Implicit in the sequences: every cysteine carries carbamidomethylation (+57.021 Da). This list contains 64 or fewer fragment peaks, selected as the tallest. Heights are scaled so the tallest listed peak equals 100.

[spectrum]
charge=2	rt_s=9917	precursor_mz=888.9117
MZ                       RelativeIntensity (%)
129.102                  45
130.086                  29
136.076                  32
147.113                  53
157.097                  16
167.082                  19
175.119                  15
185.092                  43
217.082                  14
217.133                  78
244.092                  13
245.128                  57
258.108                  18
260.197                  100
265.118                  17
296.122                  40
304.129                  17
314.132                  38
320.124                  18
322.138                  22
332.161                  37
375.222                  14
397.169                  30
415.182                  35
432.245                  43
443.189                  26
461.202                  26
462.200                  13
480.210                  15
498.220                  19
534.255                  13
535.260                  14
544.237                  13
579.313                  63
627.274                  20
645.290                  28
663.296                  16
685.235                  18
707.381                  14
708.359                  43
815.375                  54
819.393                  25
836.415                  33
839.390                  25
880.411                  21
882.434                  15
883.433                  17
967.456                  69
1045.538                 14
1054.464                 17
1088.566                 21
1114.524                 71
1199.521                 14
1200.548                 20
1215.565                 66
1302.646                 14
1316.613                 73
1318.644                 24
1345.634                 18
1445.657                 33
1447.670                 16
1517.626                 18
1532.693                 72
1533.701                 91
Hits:
1) FPSETTFMQEFGDLK (firm)
Calculated monoisotopic mass: 1775.8076 Da; Precursor error: +0.7 ppm; Protein: Chromodomain-helicase-DNA-binding protein 7 (CHD7, Q9P2D1); Protein's organism: Homo sapiens; Residues whose order the peaks leave open: none
Peak labels: y1-H2O (129.102) | y1-NH3 (130.086) | y1 (147.113) | internal PS-CO (157.097) | internal PS-H2O (167.082) | internal PS (185.092) | internal SE (217.082) | a2 (217.133) | b2 (245.128) | internal QE (258.108) | y2 (260.197) | internal PSE-H2O (296.122) | internal PSE (314.132) | internal FGD (320.124) | b3 (332.161) | y3 (375.222) | internal PSET (415.182) | y4 (432.245) | b4-H2O (443.189) | b4 (461.202) | internal QEFG (462.200) | b5-H2O (544.237) | y5 (579.313) | b6-H2O (645.290) | b6 (663.296) | y6 (708.359) | y14^2+ (815.375) | y7-NH3 (819.393) | y7 (836.415) | y8 (967.456) | y9 (1114.524) | y10 (1215.565) | y11 (1316.613) | y12 (1445.657) | b13 (1517.626) | y13 (1532.693) | y13 isotope (1533.701)

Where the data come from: Organism(s): Homo sapiens. Experimental condition: strain: LoVo. The peptides result from digestion with trypsin. The data were collected using HCD fragmentation.